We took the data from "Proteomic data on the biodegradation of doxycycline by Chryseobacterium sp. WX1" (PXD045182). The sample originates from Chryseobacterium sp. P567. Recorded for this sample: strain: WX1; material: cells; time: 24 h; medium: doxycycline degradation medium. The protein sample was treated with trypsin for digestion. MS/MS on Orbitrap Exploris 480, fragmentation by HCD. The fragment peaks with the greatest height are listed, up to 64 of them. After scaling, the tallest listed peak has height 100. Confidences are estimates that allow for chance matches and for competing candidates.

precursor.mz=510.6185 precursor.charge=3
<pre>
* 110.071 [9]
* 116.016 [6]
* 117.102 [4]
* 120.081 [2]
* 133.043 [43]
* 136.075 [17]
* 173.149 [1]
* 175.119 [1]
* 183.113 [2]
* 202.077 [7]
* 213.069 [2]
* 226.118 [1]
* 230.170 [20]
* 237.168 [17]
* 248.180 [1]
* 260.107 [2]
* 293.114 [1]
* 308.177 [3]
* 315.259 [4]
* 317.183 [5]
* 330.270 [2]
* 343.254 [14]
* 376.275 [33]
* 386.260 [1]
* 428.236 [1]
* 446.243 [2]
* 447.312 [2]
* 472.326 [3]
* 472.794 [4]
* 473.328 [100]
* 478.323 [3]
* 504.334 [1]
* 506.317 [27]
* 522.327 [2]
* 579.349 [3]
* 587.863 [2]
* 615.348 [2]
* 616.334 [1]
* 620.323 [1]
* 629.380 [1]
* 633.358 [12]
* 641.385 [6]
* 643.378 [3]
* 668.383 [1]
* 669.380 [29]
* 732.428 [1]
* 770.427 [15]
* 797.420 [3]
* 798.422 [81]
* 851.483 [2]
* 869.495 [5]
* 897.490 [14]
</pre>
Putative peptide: [TMT6plex]-LYYEVC[Carbamidomethyl]PK[TMT6plex] (confident)
Theoretical neutral mass: 1528.8365 Da | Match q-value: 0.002 | Neutral mass: 1528.834 Da | Termini: one end was not made by the enzyme | Order not fixed by the main ion series: none
Interpreted peaks: 376.275 y1 | 473.328 y2 | 237.168 y2++ | 633.358 y3 | 317.183 y3++ | 732.428 y4 | 343.254 b1 | 506.317 b2 | 669.380 b3 | 798.422 b4 | 897.490 b5 | 615.348 y3-H2O | 616.334 y3-NH3 | 315.259 a1 | 478.323 a2 | 641.385 a3 | 770.427 a4 | 869.495 a5 | 260.107 int. VC[Carbamidomethyl] | 293.114 int. YE | 133.043 imm C(cam) | 136.075 imm Y | 230.170 intact tag